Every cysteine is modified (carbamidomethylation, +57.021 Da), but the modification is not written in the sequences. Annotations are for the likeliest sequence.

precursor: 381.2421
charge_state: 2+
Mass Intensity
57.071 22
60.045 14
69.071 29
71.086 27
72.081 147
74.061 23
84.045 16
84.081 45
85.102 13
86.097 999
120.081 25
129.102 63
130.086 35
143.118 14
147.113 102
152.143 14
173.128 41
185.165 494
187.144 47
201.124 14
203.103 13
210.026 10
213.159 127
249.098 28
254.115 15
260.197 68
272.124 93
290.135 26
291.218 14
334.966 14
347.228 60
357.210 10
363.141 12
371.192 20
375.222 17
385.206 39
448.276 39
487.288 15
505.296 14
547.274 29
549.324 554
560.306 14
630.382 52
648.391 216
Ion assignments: y1 +K = 147.113; y2 +I = 260.197; y3 +S = 347.228; y4 +T = 448.276; y5 +T = 549.324; y6 +V = 648.391; b2 +IV = 213.159; y1-H2O = 129.102; y1-NH3 = 130.086; y6-H2O = 630.382; a2 = 185.165; internal VT-CO = 173.128; internal VT = 201.124; internal TT = 203.103; internal TTS-H2O = 272.124; internal TTS = 290.135; imm. S = 60.045; imm. V = 72.081; imm. T = 74.061; imm. K-NH3 = 84.081; imm. L/I = 86.097
Peptide candidates: {"IVTTSIK": 0.99}
Mods: none; Explained intensity: 88%; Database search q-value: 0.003; Observed mass: 760.470 Da; Residues whose order the peaks leave open: none

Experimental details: The origin of the sample is Flavobacterium johnsoniae. Sample details: strain: CJ1827 (streptomycin-resistant derivative of ATCC 17061); material: cell lysate; medium: Casitone Yeast Extract (CYE); extract: anti-GFP co-immunoprecipitation after DSSO cross-linking. Digestion protease: trypsin. The data come from Q Exactive Plus. Fragments with a clear isotope pattern were recalculated as singly charged ions.